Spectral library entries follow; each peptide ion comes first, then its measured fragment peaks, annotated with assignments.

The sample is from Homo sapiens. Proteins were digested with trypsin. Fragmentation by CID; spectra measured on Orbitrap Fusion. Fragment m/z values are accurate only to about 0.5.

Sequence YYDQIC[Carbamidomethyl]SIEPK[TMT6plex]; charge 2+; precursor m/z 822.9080
	Mz 376.20 Int 20.1 [y1]
	Mz 434.38 Int 7.6
	Mz 473.26 Int 100.0 [y2]
	Mz 506.73 Int 10.8
	Mz 555.00 Int 8.7
	Mz 570.24 Int 9.1 [b4]
	Mz 584.28 Int 19.5 [y3-18]
	Mz 601.43 Int 8.4
	Mz 602.29 Int 59.6 [y3]
	Mz 603.13 Int 8.0 [y3 M+1]
	Mz 655.24 Int 10.7 [a5]
	Mz 659.83 Int 8.2 [y9^2]
	Mz 666.27 Int 9.0 [b5-17]
	Mz 679.05 Int 8.3
	Mz 683.24 Int 19.7 [b5]
	Mz 715.28 Int 17.1 [y4]
	Mz 737.34 Int 9.8
	Mz 774.67 Int 8.1
	Mz 789.47 Int 19.6
	Mz 790.76 Int 54.6
	Mz 791.53 Int 11.4
	Mz 798.52 Int 8.5
	Mz 800.76 Int 12.7
	Mz 802.39 Int 22.9 [y5]
	Mz 805.05 Int 15.1
	Mz 806.30 Int 8.3
	Mz 809.70 Int 8.6
	Mz 810.62 Int 18.6
	Mz 811.76 Int 10.3
	Mz 813.78 Int 18.0 [precursor-18^2]
	Mz 826.21 Int 8.1 [b6-17]
	Mz 843.31 Int 10.5 [b6]
	Mz 851.30 Int 7.8
	Mz 855.22 Int 8.5
	Mz 857.37 Int 8.0
	Mz 863.46 Int 7.9
	Mz 865.36 Int 8.7
	Mz 872.19 Int 7.6
	Mz 877.35 Int 8.1
	Mz 892.83 Int 9.2
	Mz 897.54 Int 18.3
	Mz 902.81 Int 8.1
	Mz 930.11 Int 10.1
	Mz 934.45 Int 7.8
	Mz 944.08 Int 8.9
	Mz 961.31 Int 7.9
	Mz 962.42 Int 46.6 [y6]
	Mz 974.57 Int 7.6
	Mz 1013.86 Int 9.7
	Mz 1025.42 Int 19.8 [b8-18]
	Mz 1026.44 Int 9.7 [b8-18 M+1]
	Mz 1043.41 Int 30.7 [b8]
	Mz 1075.55 Int 18.4 [y7]
	Mz 1087.32 Int 10.2
	Mz 1102.65 Int 19.4
	Mz 1103.57 Int 11.2
	Mz 1115.82 Int 7.7
	Mz 1154.40 Int 19.7 [b9-18]
	Mz 1155.48 Int 13.2 [b9-18 M+1]
	Mz 1172.43 Int 47.5 [b9]
	Mz 1183.76 Int 10.9
	Mz 1188.52 Int 8.9
	Mz 1269.41 Int 9.4 [b10]
	Mz 1287.64 Int 9.3
Certainty: very strong, 99%

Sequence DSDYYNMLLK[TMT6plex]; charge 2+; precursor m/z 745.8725
	Mz 376.24 Int 98.0 [y1]
	Mz 453.33 Int 16.4
	Mz 477.20 Int 17.0
	Mz 481.19 Int 16.9 [b4]
	Mz 488.34 Int 19.3
	Mz 489.30 Int 100.0 [y2]
	Mz 505.15 Int 28.7
	Mz 515.03 Int 16.6
	Mz 534.51 Int 20.4
	Mz 584.59 Int 18.6
	Mz 587.28 Int 20.7 [y7^2]
	Mz 592.12 Int 17.1
	Mz 602.40 Int 74.4 [y3]
	Mz 604.39 Int 18.9
	Mz 612.21 Int 20.5
	Mz 613.52 Int 24.1
	Mz 616.57 Int 16.4
	Mz 626.07 Int 17.5 [b5-18]
	Mz 627.15 Int 31.5
	Mz 632.37 Int 17.2
	Mz 642.39 Int 19.6
	Mz 644.26 Int 27.7 [b5]
	Mz 678.40 Int 31.7
	Mz 679.85 Int 29.1
	Mz 724.38 Int 20.6
	Mz 728.03 Int 48.3
	Mz 730.29 Int 16.9
	Mz 731.31 Int 16.3
	Mz 733.58 Int 38.2 [y4]
	Mz 734.31 Int 23.5
	Mz 737.03 Int 48.5 [precursor-18^2]
	Mz 740.12 Int 18.1 [b6-18]
	Mz 750.89 Int 19.0
	Mz 758.26 Int 17.6 [b6]
	Mz 766.40 Int 16.6
	Mz 767.37 Int 16.6
	Mz 792.52 Int 21.2
	Mz 803.75 Int 16.4
	Mz 839.80 Int 20.7
	Mz 847.38 Int 47.7 [y5]
	Mz 852.56 Int 16.3
	Mz 857.35 Int 22.2
	Mz 863.23 Int 19.8
	Mz 866.33 Int 22.0
	Mz 872.00 Int 18.9
	Mz 889.11 Int 40.6 [b7]
	Mz 916.93 Int 22.3
	Mz 930.82 Int 18.3
	Mz 955.31 Int 17.7
	Mz 985.23 Int 31.9
	Mz 1002.15 Int 54.8 [b8]
	Mz 1003.07 Int 19.2 [b8 M+1]
	Mz 1010.59 Int 41.7 [y6]
	Mz 1040.11 Int 20.2
	Mz 1054.34 Int 16.3
	Mz 1068.43 Int 20.2
	Mz 1097.43 Int 24.2 [b9-18]
	Mz 1098.45 Int 23.8
	Mz 1115.40 Int 73.3 [b9]
	Mz 1116.42 Int 22.9 [b9 M+1]
	Mz 1154.58 Int 17.6
	Mz 1155.83 Int 17.1
	Mz 1168.50 Int 18.7
	Mz 1226.32 Int 17.2
Certainty: very strong, 99%

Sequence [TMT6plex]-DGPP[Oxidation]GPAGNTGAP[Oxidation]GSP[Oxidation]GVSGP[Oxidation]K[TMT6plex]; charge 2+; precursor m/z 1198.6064
	Mz 345.09 Int 6.9 [b1]
	Mz 489.36 Int 8.6 [y2]
	Mz 499.23 Int 5.4 [b3]
	Mz 546.26 Int 12.8 [y3]
	Mz 615.38 Int 4.5 [y4-18]
	Mz 633.34 Int 22.6 [y4]
	Mz 669.23 Int 8.4 [b5]
	Mz 732.40 Int 5.2 [y5]
	Mz 789.35 Int 4.9 [y6]
	Mz 809.46 Int 5.1 [a7]
	Mz 837.38 Int 10.8 [b7]
	Mz 884.42 Int 7.7 [y7-18]
	Mz 894.46 Int 8.0 [b8]
	Mz 902.47 Int 50.1 [y7]
	Mz 903.50 Int 5.1 [y7 M+1]
	Mz 971.55 Int 5.3 [y8-18]
	Mz 989.46 Int 10.7 [y8]
	Mz 990.36 Int 4.4
	Mz 998.00 Int 20.0 [y20^2]
	Mz 1008.44 Int 17.7 [b9]
	Mz 1017.55 Int 6.1 [y21-18^2]
	Mz 1026.45 Int 27.2 [y21^2]
	Mz 1046.52 Int 6.1 [y9]
	Mz 1065.34 Int 5.6
	Mz 1109.51 Int 10.6 [b10]
	Mz 1141.51 Int 15.0 [y10-18]
	Mz 1158.71 Int 7.3
	Mz 1159.57 Int 100.0 [y10]
	Mz 1160.52 Int 11.5 [y10 M+1]
	Mz 1166.50 Int 19.1 [b11]
	Mz 1167.62 Int 4.7 [b11 M+1]
	Mz 1176.62 Int 5.3
	Mz 1180.53 Int 18.0
	Mz 1189.63 Int 15.4 [precursor-18^2]
	Mz 1209.56 Int 13.9 [a12]
	Mz 1219.57 Int 8.8 [b12-18]
	Mz 1220.49 Int 5.6
	Mz 1230.61 Int 10.7 [y11]
	Mz 1236.53 Int 4.4
	Mz 1237.56 Int 84.1 [b12]
	Mz 1238.55 Int 9.6 [b12 M+1]
	Mz 1287.61 Int 16.0 [y12]
	Mz 1350.57 Int 5.3 [b13]
	Mz 1370.62 Int 4.4 [y13-18]
	Mz 1388.64 Int 17.6 [y13]
	Mz 1407.61 Int 9.3 [b14]
	Mz 1466.73 Int 6.4 [a15]
	Mz 1476.64 Int 11.1 [b15-18]
	Mz 1494.60 Int 39.7 [b15]
	Mz 1495.73 Int 8.2 [b15 M+1]
	Mz 1502.62 Int 9.6 [y14]
	Mz 1559.70 Int 11.8 [y15]
	Mz 1664.70 Int 6.5 [b17]
	Mz 1727.81 Int 10.7 [y17]
	Mz 1735.77 Int 5.8 [a18]
	Mz 1763.79 Int 21.5 [b18]
	Mz 1764.78 Int 4.2 [b18 M+1]
	Mz 1784.82 Int 4.7 [y18]
	Mz 1832.75 Int 4.3 [b19-18]
	Mz 1850.78 Int 12.0 [b19]
	Mz 1879.87 Int 4.9
	Mz 1897.88 Int 8.6 [y19]
	Mz 1907.93 Int 8.1 [b20]
	Mz 1994.84 Int 7.6 [y20]
Certainty: strong, 85%

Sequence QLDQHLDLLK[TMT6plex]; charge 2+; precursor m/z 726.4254
	Mz 376.15 Int 10.4 [y1]
	Mz 430.87 Int 5.0
	Mz 451.63 Int 4.2
	Mz 489.29 Int 5.8 [y2]
	Mz 504.20 Int 4.7
	Mz 511.66 Int 5.1
	Mz 519.35 Int 4.3
	Mz 548.29 Int 4.2
	Mz 568.05 Int 4.2
	Mz 602.36 Int 4.6 [y3]
	Mz 605.65 Int 5.9
	Mz 618.32 Int 5.2
	Mz 620.86 Int 4.4
	Mz 622.16 Int 5.2 [b5]
	Mz 631.94 Int 5.3
	Mz 689.35 Int 4.3
	Mz 695.86 Int 4.4
	Mz 698.30 Int 6.2
	Mz 699.43 Int 7.5 [y4-18]
	Mz 701.98 Int 5.2
	Mz 705.15 Int 5.0
	Mz 707.04 Int 4.2
	Mz 708.43 Int 11.6
	Mz 709.38 Int 5.3
	Mz 710.66 Int 5.6
	Mz 713.26 Int 5.8
	Mz 714.10 Int 6.7
	Mz 715.21 Int 4.6
	Mz 717.77 Int 100.0 [precursor-18^2]
	Mz 742.13 Int 4.6
	Mz 750.63 Int 4.4
	Mz 757.45 Int 5.2
	Mz 759.18 Int 4.6
	Mz 770.22 Int 4.5
	Mz 782.23 Int 4.5
	Mz 786.69 Int 4.5
	Mz 792.73 Int 5.0
	Mz 793.84 Int 4.3
	Mz 804.90 Int 5.8
	Mz 809.72 Int 4.1
	Mz 811.74 Int 4.1
	Mz 830.32 Int 4.4
	Mz 833.23 Int 5.0 [b7-17]
	Mz 835.76 Int 4.3
	Mz 837.86 Int 4.8
	Mz 842.57 Int 4.3
	Mz 843.37 Int 6.0
	Mz 849.70 Int 5.0
	Mz 850.65 Int 4.0
	Mz 853.84 Int 4.0
	Mz 886.04 Int 5.7
	Mz 887.42 Int 4.1
	Mz 932.43 Int 4.3
	Mz 940.25 Int 5.2
	Mz 946.57 Int 4.5
	Mz 947.69 Int 4.3
	Mz 951.35 Int 5.2
	Mz 964.65 Int 4.2
	Mz 1032.28 Int 4.4
	Mz 1045.05 Int 4.4
	Mz 1069.49 Int 4.1
	Mz 1076.56 Int 4.6 [b9]
	Mz 1167.43 Int 4.6
	Mz 1208.15 Int 4.3
Certainty: very strong, 99%